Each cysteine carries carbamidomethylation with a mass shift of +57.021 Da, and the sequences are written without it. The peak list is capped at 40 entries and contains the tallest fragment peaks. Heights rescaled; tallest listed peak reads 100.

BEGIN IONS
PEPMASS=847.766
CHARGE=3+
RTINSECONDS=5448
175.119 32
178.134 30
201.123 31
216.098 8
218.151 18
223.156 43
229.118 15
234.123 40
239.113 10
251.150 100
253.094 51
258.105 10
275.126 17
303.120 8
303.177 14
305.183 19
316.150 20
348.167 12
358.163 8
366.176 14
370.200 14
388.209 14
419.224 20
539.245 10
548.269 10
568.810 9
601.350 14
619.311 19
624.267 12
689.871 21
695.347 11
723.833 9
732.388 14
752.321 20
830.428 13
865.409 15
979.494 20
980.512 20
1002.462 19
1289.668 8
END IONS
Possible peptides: {"LHHDLEEQIHTNTQLLAENSAK": "probable, 90%"}
Molecular formula: C108H173N33O38
Intensity explained: 57%
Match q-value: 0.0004
Organism: Chlamydomonas reinhardtii
Measured neutral mass: 2540.276 Da
Stretches of unproven order: L1-H2, D4-Q8, I9-H10, T11-L15, A21-K22
What each peak is:
201.123 → y2-NH3
216.098 → internal TN
218.151 → y2
223.156 → a2
229.118 → internal DL
239.113 → internal HT
251.150 → b2
253.094 → internal HD
275.126 → internal HH
305.183 → y3
358.163 → internal DLE
366.176 → internal HDL
370.200 → b3-H2O
388.209 → b3
419.224 → y4
548.269 → y5
619.311 → y6
732.388 → y7
1002.462 → b8
1289.668 → y12

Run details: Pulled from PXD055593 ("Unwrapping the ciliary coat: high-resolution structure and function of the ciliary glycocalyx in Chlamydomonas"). This one is from Chlamydomonas reinhardtii. Sample conditions: strain: M32; genotype: wild type; material: isolated cilia. Protein cleavage by trypsin. Instrument: Q Exactive HF, HCD.